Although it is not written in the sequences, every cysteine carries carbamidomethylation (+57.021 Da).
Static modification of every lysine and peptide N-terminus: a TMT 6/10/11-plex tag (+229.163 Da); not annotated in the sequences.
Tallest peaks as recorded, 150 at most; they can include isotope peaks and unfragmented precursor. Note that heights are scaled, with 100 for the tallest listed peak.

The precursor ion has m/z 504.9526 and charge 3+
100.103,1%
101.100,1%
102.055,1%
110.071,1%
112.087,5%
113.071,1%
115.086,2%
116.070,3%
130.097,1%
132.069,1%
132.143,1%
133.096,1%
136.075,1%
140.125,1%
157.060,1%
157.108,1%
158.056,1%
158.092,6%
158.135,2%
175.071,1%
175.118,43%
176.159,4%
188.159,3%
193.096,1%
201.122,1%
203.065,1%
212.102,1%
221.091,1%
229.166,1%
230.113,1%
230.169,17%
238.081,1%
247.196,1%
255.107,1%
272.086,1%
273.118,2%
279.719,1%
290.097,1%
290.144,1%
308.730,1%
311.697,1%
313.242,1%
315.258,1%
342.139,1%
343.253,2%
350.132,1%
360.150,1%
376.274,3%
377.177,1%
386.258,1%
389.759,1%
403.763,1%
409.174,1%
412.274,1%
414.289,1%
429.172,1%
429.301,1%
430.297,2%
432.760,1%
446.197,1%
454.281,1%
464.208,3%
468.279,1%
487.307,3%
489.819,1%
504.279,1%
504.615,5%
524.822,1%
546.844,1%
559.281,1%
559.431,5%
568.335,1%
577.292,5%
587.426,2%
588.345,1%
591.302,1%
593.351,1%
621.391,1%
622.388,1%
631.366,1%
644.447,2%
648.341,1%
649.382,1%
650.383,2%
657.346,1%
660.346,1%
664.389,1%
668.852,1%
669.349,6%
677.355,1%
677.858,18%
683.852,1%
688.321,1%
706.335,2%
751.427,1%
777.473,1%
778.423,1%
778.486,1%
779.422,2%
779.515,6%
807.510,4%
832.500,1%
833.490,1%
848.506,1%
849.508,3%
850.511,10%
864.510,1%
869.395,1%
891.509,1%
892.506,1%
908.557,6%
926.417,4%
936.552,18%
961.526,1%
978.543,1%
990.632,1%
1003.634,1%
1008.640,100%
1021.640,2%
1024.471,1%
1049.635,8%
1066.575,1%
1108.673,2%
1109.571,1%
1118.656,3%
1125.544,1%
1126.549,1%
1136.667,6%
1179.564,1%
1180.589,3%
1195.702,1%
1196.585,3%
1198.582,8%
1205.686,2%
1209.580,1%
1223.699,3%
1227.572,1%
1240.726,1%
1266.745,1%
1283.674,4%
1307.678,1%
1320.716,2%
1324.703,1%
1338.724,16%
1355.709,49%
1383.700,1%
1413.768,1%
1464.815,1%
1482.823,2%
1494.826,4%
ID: KGYELSSDR
Reliability: high
Runners-up: none in contention
Elemental formula: C60[13C]8H111N15[15N]2O21
Matched intensity: 39%
Measured neutral mass: 1511.836 Da
Termini: one end was not made by the enzyme
Order not shown by the fragments: none
Peak annotations:
- 175.118: y1
- 290.144: y2
- 377.177: y3
- 464.208: y4
- 577.292: y5
- 706.335: y6
- 869.395: y7
- 926.417: y8
- 587.426: b1
- 644.447: b2
- 807.510: b3
- 936.552: b4
- 1049.635: b5
- 1136.667: b6
- 1223.699: b7
- 1338.724: b8
- 157.108: y1-H2O
- 158.092: y1-NH3
- 273.118: y2-NH3
- 360.150: y3-NH3
- 446.197: y4-H2O
- 559.281: y5-H2O
- 688.321: y6-H2O
- 1118.656: b6-H2O
- 1205.686: b7-H2O
- 1320.716: b8-H2O
- 559.431: a1
- 779.515: a3
- 908.557: a4
- 1021.640: a5
- 1108.673: a6
- 1195.702: a7
- 272.086: internal-SSD-H2O
- 290.097: internal-SSD
- 350.132: internal-GYE
- 102.055: immonium E
- 112.087: immonium R-NH3
- 136.075: immonium Y
- 230.169: cleaved tag

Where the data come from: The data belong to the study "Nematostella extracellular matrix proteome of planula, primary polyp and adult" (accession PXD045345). The biological source of the sample is Nematostella vectensis. The sample: material: decellularized mesoglea (extracellular matrix). enzyme=trypsin. Instrument used: Q Exactive.